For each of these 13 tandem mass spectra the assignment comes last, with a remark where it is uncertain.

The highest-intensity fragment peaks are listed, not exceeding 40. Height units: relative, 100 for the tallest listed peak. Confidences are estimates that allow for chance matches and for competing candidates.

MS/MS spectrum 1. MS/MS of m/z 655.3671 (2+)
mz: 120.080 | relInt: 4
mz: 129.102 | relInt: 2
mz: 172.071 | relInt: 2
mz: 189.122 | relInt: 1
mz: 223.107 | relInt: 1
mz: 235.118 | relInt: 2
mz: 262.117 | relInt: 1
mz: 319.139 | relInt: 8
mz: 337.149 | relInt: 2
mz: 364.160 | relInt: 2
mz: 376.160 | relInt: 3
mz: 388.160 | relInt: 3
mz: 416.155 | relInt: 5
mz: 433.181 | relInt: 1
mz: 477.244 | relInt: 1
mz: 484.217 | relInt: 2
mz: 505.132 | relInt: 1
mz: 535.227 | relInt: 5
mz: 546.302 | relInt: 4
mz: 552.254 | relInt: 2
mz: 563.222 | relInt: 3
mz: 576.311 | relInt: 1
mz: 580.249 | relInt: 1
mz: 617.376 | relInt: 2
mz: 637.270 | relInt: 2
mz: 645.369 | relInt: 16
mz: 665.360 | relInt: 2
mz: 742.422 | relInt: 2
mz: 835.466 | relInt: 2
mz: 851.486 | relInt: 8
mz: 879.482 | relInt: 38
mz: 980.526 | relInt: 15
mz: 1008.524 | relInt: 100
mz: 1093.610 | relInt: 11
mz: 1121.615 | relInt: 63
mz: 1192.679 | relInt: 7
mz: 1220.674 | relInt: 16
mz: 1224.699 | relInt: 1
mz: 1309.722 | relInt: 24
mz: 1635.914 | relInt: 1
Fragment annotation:
189.122	y2 +VA
665.360	y6
546.302	b4
645.369	b5 +V
742.422	b6 +P
879.482	b7 +H
1008.524	b8 +E
1121.615	b9 +L
1220.674	b10 +V
617.376	a5
851.486	a7
980.526	a8
1093.610	a9
1192.679	a10
1309.722	precursor
235.118	internal-PH
364.160	internal-PHE
477.244	internal-PHEL
576.311	internal-PHELV
120.080	imm. F
Proposed peptide: RLFEVPHELVA, 0.95
Calculated mass: 1308.7190 Da

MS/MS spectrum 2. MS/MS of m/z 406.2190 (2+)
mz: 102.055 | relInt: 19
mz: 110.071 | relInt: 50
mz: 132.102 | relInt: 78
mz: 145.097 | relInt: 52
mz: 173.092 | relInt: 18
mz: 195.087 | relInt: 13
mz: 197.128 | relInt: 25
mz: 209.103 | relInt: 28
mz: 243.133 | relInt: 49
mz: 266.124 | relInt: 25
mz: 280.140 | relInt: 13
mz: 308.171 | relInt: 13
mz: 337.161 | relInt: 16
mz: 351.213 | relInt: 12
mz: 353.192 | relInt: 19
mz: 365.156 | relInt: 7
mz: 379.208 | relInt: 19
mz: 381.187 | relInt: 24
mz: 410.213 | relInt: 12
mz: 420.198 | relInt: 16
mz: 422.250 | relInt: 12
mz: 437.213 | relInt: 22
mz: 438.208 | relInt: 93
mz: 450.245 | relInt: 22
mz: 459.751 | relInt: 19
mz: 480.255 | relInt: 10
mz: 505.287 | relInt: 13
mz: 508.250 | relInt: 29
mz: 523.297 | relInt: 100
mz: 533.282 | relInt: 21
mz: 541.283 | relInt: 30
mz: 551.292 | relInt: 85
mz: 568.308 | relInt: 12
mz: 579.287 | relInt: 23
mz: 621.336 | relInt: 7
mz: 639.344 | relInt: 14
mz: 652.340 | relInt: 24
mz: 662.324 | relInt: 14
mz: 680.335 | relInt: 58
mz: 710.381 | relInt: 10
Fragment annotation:
132.102	y1 +L
568.308	y5
639.344	y6 +A
710.381	y7 +A
173.092	b2 +TA
381.187	b4 +AH
438.208	b5 +G
551.292	b6 +L
680.335	b7 +E
243.133	y2-H2O
621.336	y6-H2O
420.198	b5-H2O
533.282	b6-H2O
662.324	b7-H2O
145.097	a2
353.192	a4
410.213	a5
523.297	a6
652.340	a7
195.087	internal-HG
209.103	internal-AH
266.124	internal-AHG
280.140	internal-AAH
308.171	internal-HGL
337.161	internal-AAHG
379.208	internal-AHGL
437.213	internal-HGLE
102.055	imm. E
110.071	imm. H
Proposed peptide: TAAHGLEL, 0.99
Calculated mass: 810.4236 Da

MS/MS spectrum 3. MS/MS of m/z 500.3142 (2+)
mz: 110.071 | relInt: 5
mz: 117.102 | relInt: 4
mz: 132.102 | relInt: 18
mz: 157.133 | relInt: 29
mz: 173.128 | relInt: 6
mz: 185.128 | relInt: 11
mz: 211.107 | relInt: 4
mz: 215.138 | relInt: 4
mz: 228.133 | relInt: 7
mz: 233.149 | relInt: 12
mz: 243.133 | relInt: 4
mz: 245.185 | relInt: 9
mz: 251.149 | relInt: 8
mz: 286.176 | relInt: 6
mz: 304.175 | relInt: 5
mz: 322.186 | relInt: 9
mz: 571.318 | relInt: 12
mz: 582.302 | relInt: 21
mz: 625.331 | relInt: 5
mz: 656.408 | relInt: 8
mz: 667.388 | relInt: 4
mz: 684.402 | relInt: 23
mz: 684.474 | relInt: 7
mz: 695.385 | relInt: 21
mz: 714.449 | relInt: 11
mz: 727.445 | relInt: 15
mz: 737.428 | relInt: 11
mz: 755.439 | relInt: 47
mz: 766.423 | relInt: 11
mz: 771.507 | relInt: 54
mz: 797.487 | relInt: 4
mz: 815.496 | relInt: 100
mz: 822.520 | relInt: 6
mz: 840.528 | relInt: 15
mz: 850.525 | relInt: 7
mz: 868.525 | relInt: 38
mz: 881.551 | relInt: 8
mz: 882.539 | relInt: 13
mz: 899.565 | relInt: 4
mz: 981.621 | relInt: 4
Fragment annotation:
132.102	y1 +I
245.185	y2 +I
714.449	y6
815.496	y7 +T
185.128	b2 +AL
286.176	b3 +T
571.318	b5 +RE
684.402	b6 +L
755.439	b7 +A
868.525	b8 +I
797.487	y7-H2O
737.428	b7-H2O
157.133	a2
656.408	a6
727.445	a7
840.528	a8
215.138	internal-LT
243.133	internal-EL
Proposed peptide: ALTRELAII, 0.80; ALTERLALI, 0.05
More than one peptide fits the precursor and some of the fragments.

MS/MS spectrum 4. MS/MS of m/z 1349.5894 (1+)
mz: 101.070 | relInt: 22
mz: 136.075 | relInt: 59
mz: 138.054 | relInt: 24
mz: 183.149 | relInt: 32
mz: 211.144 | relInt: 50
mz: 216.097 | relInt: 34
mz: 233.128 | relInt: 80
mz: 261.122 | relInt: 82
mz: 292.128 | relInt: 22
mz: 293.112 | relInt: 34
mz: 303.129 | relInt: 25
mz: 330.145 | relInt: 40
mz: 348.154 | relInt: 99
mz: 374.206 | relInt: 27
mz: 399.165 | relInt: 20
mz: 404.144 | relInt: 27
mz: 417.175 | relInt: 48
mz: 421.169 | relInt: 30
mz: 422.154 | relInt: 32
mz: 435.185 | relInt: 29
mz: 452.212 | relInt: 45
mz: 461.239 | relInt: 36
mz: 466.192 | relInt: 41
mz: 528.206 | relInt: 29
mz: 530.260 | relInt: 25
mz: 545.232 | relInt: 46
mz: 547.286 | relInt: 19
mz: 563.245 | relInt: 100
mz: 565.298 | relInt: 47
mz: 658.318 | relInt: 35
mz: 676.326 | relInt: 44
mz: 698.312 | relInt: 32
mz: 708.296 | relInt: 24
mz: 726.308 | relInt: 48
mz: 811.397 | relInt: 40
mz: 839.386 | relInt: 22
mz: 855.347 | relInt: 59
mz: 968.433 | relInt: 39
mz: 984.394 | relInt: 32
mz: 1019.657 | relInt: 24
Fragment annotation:
211.144	b2 +IP
374.206	b3 +Y
461.239	b4 +S
676.326	b6 +SQ
839.386	b7 +Y
968.433	b8 +E
530.260	b5-H2O
658.318	b6-H2O
183.149	a2
811.397	a7
303.129	internal-SSQ
330.145	internal-PYS-H2O
348.154	internal-PYS
404.144	internal-YEE-H2O
421.169	internal-QYE
422.154	internal-YEE
435.185	internal-PYSS
466.192	internal-YSSQ
563.245	internal-PYSSQ
726.308	internal-PYSSQY
101.070	imm. Q
136.075	imm. Y
Proposed peptide: IPYSSQYEEAY, 0.95
Calculated mass: 1348.5823 Da

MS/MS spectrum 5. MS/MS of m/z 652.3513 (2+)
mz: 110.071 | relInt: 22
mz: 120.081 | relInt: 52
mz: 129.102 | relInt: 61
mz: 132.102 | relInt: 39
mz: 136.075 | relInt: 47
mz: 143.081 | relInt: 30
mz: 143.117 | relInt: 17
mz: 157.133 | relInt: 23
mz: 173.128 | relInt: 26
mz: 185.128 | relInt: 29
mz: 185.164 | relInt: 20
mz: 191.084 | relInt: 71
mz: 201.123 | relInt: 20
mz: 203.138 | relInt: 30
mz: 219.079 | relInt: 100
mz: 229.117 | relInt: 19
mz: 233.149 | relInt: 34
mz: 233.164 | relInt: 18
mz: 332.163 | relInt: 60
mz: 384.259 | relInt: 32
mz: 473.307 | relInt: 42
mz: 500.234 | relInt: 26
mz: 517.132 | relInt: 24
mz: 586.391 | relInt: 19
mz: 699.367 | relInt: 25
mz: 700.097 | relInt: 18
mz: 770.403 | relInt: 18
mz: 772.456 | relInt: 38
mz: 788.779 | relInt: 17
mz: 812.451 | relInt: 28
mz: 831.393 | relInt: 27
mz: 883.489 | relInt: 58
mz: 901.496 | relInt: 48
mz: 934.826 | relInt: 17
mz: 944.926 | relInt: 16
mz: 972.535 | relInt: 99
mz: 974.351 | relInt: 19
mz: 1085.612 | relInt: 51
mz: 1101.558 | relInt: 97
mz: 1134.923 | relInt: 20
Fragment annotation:
203.138	y2 +LA
473.307	y5 +KAA
586.391	y6 +I
772.456	y8 +DA
901.496	y9 +E
972.535	y10 +A
1085.612	y11 +L
219.079	b2 +SM
332.163	b3 +L
831.393	b8
1101.558	b11 +KAA
185.128	y2-H2O
883.489	y9-H2O
191.084	a2
143.081	internal-AA
384.259	internal-AIKA
Proposed peptide: SMLAEDAIKAALA, 0.98
Calculated mass: 1302.6853 Da

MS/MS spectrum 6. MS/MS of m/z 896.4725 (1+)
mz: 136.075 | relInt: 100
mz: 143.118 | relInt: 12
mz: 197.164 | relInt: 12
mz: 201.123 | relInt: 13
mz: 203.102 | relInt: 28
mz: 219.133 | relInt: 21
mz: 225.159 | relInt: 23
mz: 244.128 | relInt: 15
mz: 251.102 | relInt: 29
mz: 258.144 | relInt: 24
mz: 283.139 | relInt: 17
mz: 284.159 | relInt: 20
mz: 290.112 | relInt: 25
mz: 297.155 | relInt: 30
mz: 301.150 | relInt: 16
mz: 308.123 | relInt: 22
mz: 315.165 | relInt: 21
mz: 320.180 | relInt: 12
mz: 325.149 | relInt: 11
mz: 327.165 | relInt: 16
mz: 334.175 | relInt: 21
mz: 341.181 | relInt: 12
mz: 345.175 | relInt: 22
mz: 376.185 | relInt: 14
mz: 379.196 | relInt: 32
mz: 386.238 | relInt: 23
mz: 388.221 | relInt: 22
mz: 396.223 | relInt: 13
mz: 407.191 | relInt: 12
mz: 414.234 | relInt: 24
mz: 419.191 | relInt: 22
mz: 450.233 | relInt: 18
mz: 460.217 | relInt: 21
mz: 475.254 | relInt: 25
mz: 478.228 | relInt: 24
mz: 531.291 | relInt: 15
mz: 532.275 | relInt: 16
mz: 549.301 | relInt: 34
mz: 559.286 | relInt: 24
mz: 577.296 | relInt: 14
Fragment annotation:
219.133	y2 +TV
320.180	y3 +T
334.175	b3 +GLY
478.228	b5 +SG
577.296	b6 +V
201.123	y2-H2O
460.217	b5-H2O
559.286	b6-H2O
143.118	a2
450.233	a5
549.301	a6
244.128	internal-SGV
258.144	internal-GVT
290.112	internal-YSG-H2O
308.123	internal-YSG
345.175	internal-SGVT
407.191	internal-YSGV
136.075	imm. Y
Proposed peptide: GLYSGVTTV, 0.90
Calculated mass: 895.4651 Da

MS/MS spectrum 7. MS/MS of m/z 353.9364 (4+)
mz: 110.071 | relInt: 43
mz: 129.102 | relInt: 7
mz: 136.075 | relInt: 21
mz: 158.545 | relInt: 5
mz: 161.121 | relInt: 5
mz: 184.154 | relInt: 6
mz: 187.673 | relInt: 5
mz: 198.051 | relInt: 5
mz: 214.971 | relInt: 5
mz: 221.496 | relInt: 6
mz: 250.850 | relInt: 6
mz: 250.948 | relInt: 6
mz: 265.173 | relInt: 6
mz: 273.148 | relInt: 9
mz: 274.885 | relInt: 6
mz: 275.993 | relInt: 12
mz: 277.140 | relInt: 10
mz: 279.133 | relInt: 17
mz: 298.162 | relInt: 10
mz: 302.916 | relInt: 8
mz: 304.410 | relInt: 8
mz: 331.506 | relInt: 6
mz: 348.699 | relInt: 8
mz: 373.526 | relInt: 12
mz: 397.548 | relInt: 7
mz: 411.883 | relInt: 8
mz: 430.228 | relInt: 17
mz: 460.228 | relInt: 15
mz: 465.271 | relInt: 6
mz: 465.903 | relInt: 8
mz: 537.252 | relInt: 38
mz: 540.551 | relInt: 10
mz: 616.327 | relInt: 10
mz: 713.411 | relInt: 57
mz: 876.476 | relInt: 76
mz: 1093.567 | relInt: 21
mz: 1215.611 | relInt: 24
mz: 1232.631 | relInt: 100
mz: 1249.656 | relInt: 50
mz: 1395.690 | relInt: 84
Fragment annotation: no ion series assigned
Proposed peptide: unassigned

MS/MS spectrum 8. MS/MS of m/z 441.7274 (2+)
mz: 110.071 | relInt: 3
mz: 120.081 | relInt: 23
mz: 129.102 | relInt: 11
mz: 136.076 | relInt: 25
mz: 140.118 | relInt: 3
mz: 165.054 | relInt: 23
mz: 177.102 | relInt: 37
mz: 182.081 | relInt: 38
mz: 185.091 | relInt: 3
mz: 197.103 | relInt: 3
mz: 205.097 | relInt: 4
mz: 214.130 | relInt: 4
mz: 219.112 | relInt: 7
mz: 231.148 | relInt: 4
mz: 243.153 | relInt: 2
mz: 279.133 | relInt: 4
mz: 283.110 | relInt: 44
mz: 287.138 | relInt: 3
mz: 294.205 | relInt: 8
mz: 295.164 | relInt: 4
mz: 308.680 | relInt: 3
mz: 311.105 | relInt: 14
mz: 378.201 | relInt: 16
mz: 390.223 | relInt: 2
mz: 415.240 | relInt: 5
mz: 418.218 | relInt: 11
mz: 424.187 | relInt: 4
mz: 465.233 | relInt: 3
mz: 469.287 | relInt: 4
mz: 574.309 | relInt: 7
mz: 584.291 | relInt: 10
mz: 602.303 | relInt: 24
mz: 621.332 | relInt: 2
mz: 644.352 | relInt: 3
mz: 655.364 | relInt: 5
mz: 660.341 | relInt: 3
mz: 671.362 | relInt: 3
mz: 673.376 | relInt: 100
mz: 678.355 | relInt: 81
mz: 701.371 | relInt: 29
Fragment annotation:
182.081	y1 +Y
465.233	y4 +PSV
621.332	y5 +R
678.355	y6 +G
205.097	b2 +GF
418.218	b4 +GR
602.303	b6 +PS
701.371	b7 +V
660.341	y6-H2O
584.291	b6-H2O
177.102	a2
390.223	a4
574.309	a6
673.376	a7
185.091	internal-PS
214.130	internal-GR
120.081	imm. F
136.076	imm. Y
Proposed peptide: GFGRPSVY, 0.95
Calculated mass: 881.4396 Da

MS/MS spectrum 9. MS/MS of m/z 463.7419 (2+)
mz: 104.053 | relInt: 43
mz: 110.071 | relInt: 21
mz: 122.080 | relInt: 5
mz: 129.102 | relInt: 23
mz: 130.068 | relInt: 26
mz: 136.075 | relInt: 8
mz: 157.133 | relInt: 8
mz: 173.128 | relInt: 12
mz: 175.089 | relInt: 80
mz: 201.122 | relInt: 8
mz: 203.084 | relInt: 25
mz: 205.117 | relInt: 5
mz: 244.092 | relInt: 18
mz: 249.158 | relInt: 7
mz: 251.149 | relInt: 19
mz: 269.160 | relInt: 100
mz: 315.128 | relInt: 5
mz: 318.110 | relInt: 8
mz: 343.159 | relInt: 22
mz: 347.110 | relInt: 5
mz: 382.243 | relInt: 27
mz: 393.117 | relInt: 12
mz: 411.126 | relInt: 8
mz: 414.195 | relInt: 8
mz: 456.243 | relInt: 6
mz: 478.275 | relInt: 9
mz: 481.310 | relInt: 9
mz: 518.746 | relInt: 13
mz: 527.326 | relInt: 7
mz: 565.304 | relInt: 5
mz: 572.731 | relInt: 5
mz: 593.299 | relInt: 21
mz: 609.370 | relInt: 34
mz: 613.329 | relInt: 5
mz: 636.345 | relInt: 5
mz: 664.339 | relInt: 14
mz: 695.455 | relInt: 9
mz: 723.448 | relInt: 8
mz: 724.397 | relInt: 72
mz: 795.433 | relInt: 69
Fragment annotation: no ion series assigned
Proposed peptide: not identified

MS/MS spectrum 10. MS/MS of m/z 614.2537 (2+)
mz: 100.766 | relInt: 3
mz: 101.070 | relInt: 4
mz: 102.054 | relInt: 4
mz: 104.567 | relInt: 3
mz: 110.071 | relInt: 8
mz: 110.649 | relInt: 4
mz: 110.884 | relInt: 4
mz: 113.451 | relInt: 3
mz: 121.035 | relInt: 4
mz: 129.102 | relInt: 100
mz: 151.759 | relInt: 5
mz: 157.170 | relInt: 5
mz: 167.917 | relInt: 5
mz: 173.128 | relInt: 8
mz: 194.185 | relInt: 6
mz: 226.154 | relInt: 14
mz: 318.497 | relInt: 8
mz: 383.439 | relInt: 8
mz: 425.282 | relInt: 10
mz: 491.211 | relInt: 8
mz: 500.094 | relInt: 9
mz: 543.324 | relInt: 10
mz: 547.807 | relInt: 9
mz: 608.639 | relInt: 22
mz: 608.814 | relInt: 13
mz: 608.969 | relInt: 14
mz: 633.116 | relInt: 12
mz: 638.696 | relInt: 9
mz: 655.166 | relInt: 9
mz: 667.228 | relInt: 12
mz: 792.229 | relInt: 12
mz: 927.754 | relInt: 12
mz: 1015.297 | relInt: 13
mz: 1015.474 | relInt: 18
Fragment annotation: no ion series assigned
Proposed peptide: unknown

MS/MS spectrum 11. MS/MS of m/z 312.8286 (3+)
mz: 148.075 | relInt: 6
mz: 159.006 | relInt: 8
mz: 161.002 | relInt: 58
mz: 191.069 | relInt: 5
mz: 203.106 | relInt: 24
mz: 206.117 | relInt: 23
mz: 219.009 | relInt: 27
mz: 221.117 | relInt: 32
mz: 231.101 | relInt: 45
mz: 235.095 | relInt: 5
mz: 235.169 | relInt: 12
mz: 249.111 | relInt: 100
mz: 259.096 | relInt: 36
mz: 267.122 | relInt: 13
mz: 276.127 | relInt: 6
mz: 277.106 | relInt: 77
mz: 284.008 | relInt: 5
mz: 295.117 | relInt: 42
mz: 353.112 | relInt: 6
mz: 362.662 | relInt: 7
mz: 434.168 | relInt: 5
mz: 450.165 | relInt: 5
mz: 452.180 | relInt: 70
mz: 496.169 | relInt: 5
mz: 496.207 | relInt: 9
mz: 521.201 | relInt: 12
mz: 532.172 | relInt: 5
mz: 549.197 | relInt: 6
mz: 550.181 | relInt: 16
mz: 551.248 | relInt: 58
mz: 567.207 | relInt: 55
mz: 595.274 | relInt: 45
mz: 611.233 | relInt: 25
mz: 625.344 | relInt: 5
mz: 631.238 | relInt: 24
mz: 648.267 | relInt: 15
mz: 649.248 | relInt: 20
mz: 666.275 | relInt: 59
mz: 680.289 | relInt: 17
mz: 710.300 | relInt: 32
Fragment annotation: no ion series assigned
Proposed peptide: unassigned

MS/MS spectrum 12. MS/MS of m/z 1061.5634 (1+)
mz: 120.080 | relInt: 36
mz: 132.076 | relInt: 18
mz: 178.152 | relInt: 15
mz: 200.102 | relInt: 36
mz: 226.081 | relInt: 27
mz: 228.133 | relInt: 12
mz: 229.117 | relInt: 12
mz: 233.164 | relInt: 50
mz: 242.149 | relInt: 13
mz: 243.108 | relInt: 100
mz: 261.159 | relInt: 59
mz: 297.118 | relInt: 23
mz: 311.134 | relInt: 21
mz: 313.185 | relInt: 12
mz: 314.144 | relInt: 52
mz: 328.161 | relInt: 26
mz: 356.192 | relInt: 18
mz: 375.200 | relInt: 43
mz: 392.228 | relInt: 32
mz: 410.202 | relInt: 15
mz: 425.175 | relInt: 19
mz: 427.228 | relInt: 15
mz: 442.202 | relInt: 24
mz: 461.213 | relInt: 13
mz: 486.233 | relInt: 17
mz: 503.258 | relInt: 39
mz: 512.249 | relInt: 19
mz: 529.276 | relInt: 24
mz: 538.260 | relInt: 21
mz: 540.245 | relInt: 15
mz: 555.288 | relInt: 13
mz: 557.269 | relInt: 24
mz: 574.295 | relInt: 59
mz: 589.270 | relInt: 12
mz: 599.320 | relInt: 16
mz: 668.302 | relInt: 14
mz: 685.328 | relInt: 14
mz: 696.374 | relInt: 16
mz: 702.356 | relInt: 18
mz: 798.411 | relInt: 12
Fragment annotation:
261.159	b2 +FL
375.200	b3 +N
503.258	b4 +Q
574.295	b5 +A
702.356	b6 +Q
229.117	y2-H2O
486.233	b4-NH3
557.269	b5-NH3
685.328	b6-NH3
798.411	b7-NH3
233.164	a2
313.185	internal-AQI
314.144	internal-NQA
328.161	internal-QAQ
356.192	internal-LNQ
427.228	internal-LNQA
442.202	internal-NQAQ
120.080	imm. F
Proposed peptide: FLNQAQIEV, 0.90
Calculated mass: 1060.5553 Da

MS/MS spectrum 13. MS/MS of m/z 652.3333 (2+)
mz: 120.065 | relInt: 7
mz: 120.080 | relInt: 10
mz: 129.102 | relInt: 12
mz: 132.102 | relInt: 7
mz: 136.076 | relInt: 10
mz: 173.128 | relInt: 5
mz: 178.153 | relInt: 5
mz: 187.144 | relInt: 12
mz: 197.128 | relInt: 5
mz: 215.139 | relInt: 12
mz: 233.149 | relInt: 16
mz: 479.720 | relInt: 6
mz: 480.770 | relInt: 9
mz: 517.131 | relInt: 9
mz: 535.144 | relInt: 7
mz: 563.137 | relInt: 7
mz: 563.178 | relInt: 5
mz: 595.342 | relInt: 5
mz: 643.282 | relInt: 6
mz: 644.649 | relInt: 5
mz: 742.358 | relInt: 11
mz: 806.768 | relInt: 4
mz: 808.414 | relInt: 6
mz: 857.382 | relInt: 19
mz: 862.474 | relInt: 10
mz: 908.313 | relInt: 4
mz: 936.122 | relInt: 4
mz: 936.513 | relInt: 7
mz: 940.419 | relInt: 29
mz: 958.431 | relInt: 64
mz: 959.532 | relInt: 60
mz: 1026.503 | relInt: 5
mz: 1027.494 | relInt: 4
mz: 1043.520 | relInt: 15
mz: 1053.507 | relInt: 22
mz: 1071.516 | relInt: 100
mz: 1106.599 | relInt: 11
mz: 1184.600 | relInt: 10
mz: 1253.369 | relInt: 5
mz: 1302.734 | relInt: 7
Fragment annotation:
120.065	y1 +T
233.149	y2 +L
742.358	b6
857.382	b7 +D
958.431	b8 +T
479.720	b8 2+
1071.516	b9 +L
1184.600	b10 +L
215.139	y2-H2O
1026.503	y9-H2O
940.419	b8-H2O
1053.507	b9-H2O
1043.520	a9
136.076	imm. Y
Proposed peptide: KMYGYVDTLLT, 0.99
Calculated mass: 1302.6530 Da

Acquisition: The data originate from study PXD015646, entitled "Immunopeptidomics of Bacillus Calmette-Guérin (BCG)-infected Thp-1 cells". There was no protease digestion in this experiment. Measured on Orbitrap Fusion Lumos.